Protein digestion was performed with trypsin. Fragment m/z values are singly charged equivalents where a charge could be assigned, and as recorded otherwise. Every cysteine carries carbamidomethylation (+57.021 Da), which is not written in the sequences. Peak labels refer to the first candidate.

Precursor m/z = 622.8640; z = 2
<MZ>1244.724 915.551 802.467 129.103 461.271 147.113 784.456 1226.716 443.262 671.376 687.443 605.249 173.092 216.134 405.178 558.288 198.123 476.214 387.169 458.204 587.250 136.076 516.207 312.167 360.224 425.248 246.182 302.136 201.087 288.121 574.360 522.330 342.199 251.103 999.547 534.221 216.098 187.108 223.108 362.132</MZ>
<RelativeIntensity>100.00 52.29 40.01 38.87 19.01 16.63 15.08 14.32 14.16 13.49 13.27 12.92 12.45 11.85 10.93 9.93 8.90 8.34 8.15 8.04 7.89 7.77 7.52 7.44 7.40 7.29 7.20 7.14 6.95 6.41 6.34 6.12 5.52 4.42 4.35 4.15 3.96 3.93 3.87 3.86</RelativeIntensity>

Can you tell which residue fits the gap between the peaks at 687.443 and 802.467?
The gap amounts to 115.024; the matching residue is aspartate (D) at residue mass 115.027.

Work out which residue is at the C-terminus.
K = lysine.

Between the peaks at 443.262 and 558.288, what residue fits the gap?
Gap: 115.026 | Match: aspartate (D) | Residue mass: 115.027

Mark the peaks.
147.113 = y1 +K, 246.182 = y2 +V, 360.224 = y3 +N, 461.271 = y4 +T, 574.360 = y5 +I, 687.443 = y6 +L, 802.467 = y7 +D, 915.551 = y8 +L, 522.330 = y9^2+ +K, 443.262 = b5, 558.288 = b6 +D, 671.376 = b7 +L, 784.456 = b8 +I, 999.547 = b10 +TN, 129.103 = y1-H2O, 312.167 = b4-H2O, 425.248 = b5-H2O, 1244.724 = parent, 198.123 = int(SK-H2O), 216.098 = int(TN), 216.134 = int(SK)

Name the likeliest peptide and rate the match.
GGSKLDLITNVK
Assignment confidence: 99%

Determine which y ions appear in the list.
y1, y2, y3, y4, y5, y6, y7, y8 and y9.

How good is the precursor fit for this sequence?
From the calculated m/z, 622.8641, an error of -0.1 ppm follows.

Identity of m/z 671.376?
The signal at m/z 671.376 corresponds to b7, namely the first 7 residues (GGSKLDL), charge 1+.